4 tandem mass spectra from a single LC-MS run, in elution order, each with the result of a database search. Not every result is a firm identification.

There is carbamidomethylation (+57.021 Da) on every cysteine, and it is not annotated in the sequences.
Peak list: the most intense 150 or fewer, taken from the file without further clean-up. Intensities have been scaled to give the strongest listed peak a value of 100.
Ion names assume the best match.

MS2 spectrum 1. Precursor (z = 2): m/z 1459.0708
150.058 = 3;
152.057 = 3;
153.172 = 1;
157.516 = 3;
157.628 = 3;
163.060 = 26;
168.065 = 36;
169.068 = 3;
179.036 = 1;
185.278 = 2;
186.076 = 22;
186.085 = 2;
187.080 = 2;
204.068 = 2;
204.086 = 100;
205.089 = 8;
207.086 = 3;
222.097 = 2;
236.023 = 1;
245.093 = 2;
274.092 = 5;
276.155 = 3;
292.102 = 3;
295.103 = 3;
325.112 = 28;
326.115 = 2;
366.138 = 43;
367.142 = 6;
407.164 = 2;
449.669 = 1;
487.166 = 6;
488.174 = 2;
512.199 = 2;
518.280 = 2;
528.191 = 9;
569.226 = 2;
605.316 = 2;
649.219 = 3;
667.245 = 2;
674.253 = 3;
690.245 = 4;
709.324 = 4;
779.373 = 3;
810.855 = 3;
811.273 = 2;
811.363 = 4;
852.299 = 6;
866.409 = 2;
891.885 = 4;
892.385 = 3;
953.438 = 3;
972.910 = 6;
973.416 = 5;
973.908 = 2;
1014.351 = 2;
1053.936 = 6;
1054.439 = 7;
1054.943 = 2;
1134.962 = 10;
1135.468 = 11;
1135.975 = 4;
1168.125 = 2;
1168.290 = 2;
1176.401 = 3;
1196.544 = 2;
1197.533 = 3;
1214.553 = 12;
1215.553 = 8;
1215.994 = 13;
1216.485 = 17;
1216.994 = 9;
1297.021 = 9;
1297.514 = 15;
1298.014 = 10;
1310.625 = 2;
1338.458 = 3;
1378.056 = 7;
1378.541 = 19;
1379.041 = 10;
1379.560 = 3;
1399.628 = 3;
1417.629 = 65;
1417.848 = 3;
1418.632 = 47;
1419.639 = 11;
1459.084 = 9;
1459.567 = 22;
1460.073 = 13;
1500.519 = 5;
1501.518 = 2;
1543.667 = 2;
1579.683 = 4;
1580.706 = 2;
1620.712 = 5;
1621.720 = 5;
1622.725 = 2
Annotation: 276.155 (y(2) +EK), 518.280 (y(4) +LE), 605.316 (y(5) +S), 779.373 (y(7) +SS), 866.409 (y(8) +S), 953.438 (y(9) +S), 245.093 (b(2)-NH3), 168.065 (oxonium HexNAc-2H2O), 186.076 (oxonium HexNAc-H2O), 204.086 (oxonium HexNAc), 366.138 (oxonium HexHexNAc), 528.191 (oxonium Hex2HexNAc), 709.324 (Y1^2+), 810.855 (Y2^2+), 891.885 (Y3^2+), 972.910 (Y4^2+), 1053.936 (Y5^2+), 1214.553 (Y0), 1417.629 (Y1), 1620.712 (Y2), 169.068 (oxonium HexNAc-2H2O isotope), 187.080 (oxonium HexNAc-H2O isotope), 205.089 (oxonium HexNAc isotope), 367.142 (oxonium HexHexNAc isotope), 811.363 (Y2^2+ isotope), 892.385 (Y3^2+ isotope), 973.416 (Y4^2+ isotope), 1054.439 (Y5^2+ isotope), 1054.943 (Y5^2+ 2nd isotope), 1215.553 (Y0 isotope), 1418.632 (Y1 isotope), 1419.639 (Y1 2nd isotope), 1621.720 (Y2 isotope), 1622.725 (Y2 2nd isotope)
Potential peptides:
1. FNSSSSSLEEK, glycosylated (about 1703 Da of glycan, composition uncertain) 90%

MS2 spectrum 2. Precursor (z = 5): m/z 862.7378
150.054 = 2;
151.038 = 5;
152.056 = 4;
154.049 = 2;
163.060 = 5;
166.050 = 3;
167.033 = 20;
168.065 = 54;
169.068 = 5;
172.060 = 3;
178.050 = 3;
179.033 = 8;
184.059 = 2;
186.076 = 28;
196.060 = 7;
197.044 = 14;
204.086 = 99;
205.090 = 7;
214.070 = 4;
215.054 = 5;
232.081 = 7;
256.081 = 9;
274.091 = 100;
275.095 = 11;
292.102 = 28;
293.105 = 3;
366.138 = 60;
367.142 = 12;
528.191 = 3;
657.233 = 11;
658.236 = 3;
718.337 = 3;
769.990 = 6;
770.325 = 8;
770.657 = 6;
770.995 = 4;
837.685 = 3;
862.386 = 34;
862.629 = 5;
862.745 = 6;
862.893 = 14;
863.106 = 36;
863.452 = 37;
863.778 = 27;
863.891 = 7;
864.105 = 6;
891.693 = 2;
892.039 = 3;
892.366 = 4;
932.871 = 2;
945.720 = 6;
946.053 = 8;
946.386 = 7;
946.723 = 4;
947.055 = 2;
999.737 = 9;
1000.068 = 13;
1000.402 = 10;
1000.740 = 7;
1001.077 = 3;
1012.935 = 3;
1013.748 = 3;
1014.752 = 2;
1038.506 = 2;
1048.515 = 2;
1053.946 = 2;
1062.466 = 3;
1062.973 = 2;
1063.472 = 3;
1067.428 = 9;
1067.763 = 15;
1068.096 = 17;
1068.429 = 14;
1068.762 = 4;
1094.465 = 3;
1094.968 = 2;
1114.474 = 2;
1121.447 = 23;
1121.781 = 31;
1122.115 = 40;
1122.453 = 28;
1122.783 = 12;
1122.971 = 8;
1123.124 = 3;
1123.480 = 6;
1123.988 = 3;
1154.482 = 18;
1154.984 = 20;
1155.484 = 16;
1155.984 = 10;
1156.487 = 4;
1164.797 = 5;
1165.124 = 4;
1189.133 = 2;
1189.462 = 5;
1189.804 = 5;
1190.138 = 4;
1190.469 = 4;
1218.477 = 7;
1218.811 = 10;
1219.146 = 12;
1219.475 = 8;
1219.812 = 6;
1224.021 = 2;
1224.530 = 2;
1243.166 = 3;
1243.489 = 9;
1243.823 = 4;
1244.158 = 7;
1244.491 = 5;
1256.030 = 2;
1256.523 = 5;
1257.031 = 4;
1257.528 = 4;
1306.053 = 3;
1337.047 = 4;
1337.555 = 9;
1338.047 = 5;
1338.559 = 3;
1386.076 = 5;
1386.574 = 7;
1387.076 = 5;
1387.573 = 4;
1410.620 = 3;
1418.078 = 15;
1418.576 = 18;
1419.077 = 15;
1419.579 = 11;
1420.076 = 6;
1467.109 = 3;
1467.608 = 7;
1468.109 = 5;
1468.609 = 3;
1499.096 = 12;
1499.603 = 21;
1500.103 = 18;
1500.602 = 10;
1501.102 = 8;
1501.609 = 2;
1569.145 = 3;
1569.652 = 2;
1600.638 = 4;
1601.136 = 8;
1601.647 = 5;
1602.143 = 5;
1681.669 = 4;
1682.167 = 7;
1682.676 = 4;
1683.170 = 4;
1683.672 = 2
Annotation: 168.065 (oxonium HexNAc-2H2O), 186.076 (oxonium HexNAc-H2O), 204.086 (oxonium HexNAc), 274.091 (oxonium NeuAc-H2O), 292.102 (oxonium NeuAc), 366.138 (oxonium HexHexNAc), 528.191 (oxonium Hex2HexNAc), 657.233 (oxonium HexHexNAcNeuAc), 769.990 (Y1^3+), 837.685 (Y2^3+), 891.693 (Y3^3+), 945.720 (Y4^3+), 999.737 (Y5^3+), 1154.482 (Y1^2+), 1256.030 (Y2^2+), 1337.047 (Y3^2+), 1418.078 (Y4^2+), 1499.096 (Y5^2+), 169.068 (oxonium HexNAc-2H2O isotope), 205.090 (oxonium HexNAc isotope), 275.095 (oxonium NeuAc-H2O isotope), 293.105 (oxonium NeuAc isotope), 367.142 (oxonium HexHexNAc isotope), 658.236 (oxonium HexHexNAcNeuAc isotope), 770.325 (Y1^3+ isotope), 770.657 (Y1^3+ 2nd isotope), 770.995 (Y1^3+ 3rd isotope), 946.053 (Y4^3+ isotope), 946.386 (Y4^3+ 2nd isotope), 946.723 (Y4^3+ 3rd isotope), 1000.068 (Y5^3+ isotope), 1000.402 (Y5^3+ 2nd isotope), 1000.740 (Y5^3+ 3rd isotope), 1154.984 (Y1^2+ isotope), 1155.484 (Y1^2+ 2nd isotope), 1155.984 (Y1^2+ 3rd isotope), 1256.523 (Y2^2+ isotope), 1257.031 (Y2^2+ 2nd isotope), 1257.528 (Y2^2+ 3rd isotope), 1337.555 (Y3^2+ isotope), 1338.047 (Y3^2+ 2nd isotope), 1338.559 (Y3^2+ 3rd isotope), 1418.576 (Y4^2+ isotope), 1419.077 (Y4^2+ 2nd isotope), 1419.579 (Y4^2+ 3rd isotope), 1499.603 (Y5^2+ isotope), 1500.103 (Y5^2+ 2nd isotope), 1500.602 (Y5^2+ 3rd isotope)
Potential peptides:
1. RHEEGHM[+15.9949]LN[+2204.7724]CTCFGQGR 90%
Calculated mass: 4308.6510 Da
Precursor error: +0.4 ppm

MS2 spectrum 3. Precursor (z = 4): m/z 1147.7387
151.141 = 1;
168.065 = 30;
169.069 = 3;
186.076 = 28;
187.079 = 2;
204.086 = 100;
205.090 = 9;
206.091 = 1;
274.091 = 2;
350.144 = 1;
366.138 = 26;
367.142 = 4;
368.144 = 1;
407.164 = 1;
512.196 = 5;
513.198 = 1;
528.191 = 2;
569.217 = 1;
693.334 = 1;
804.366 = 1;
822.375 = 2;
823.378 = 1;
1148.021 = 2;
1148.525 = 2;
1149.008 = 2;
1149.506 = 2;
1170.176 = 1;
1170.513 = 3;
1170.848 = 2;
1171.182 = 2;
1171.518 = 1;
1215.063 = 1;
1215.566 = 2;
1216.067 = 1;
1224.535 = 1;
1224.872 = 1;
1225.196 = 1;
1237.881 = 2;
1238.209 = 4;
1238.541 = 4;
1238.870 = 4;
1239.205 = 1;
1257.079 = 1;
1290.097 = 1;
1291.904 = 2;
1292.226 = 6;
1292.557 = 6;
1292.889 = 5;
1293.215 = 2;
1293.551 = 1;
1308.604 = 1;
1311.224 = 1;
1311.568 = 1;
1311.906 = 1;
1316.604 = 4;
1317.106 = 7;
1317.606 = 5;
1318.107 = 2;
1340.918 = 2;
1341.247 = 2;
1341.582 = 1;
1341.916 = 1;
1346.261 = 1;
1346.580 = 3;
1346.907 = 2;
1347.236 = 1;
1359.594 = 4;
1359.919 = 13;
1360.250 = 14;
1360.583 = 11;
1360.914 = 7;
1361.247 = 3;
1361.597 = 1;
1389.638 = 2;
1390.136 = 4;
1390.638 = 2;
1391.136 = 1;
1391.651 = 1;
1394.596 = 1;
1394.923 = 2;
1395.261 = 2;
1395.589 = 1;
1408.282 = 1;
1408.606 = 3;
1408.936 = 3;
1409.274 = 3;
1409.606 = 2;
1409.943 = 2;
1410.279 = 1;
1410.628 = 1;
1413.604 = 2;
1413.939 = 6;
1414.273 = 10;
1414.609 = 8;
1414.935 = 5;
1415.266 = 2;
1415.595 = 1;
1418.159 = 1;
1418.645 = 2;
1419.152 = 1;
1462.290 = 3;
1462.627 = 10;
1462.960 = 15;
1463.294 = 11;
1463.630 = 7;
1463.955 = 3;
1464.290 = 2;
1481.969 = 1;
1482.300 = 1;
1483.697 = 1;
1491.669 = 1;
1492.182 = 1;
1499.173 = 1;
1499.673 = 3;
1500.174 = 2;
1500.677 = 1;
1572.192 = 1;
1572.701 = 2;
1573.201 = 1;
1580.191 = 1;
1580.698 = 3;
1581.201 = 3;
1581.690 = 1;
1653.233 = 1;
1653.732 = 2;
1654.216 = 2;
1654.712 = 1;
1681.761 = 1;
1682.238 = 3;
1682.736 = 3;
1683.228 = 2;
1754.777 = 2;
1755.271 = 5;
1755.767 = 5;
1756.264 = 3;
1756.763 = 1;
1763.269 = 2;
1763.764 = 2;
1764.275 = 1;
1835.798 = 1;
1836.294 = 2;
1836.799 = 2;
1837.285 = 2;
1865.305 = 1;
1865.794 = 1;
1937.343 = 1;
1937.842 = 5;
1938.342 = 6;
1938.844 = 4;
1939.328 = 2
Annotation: none
Potential peptides: unknown

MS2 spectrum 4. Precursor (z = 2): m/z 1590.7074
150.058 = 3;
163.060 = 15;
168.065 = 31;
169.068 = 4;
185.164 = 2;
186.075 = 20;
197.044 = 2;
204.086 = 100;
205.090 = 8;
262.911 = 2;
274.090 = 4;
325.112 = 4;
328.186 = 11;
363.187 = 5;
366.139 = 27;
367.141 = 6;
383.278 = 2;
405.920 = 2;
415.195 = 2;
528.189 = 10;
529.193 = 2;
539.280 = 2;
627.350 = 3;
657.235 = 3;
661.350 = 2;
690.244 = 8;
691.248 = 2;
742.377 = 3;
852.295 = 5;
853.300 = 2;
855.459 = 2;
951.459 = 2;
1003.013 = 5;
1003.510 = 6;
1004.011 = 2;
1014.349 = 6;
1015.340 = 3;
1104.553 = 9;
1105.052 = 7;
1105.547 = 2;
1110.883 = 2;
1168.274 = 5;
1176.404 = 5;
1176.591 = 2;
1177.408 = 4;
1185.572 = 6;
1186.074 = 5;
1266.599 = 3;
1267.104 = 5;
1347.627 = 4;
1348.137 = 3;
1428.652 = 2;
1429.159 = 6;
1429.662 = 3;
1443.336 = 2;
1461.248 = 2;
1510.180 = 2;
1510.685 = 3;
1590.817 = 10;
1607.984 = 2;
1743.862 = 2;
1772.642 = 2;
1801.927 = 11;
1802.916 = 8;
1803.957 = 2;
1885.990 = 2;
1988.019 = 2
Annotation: 363.187 (y(3) +TDK), 661.350 (y(6) +ANL), 328.186 (b(3) +VID), 627.350 (b(5) +LW), 742.377 (b(6) +D), 855.459 (b(7) +L), 185.164 (a(2)), 168.065 (oxonium HexNAc-2H2O), 186.075 (oxonium HexNAc-H2O), 204.086 (oxonium HexNAc), 366.139 (oxonium HexHexNAc), 528.189 (oxonium Hex2HexNAc), 1003.013 (Y1^2+), 1104.553 (Y2^2+), 1185.572 (Y3^2+), 1266.599 (Y4^2+), 1347.627 (Y5^2+), 1801.927 (Y0), 415.195 (internal DLW), 169.068 (oxonium HexNAc-2H2O isotope), 205.090 (oxonium HexNAc isotope), 367.141 (oxonium HexHexNAc isotope), 529.193 (oxonium Hex2HexNAc isotope), 1003.510 (Y1^2+ isotope), 1004.011 (Y1^2+ 2nd isotope), 1105.052 (Y2^2+ isotope), 1105.547 (Y2^2+ 2nd isotope), 1186.074 (Y3^2+ isotope), 1267.104 (Y4^2+ isotope), 1348.137 (Y5^2+ isotope), 1802.916 (Y0 isotope)
Potential peptides:
1. VIDLWDLAQSAN[+1378.4757]LTDK 90%
Calculated mass: 3179.4015 Da
Precursor error: -0.4 ppm

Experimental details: Digestion was done with trypsin. Precursor fragmentation: HCD.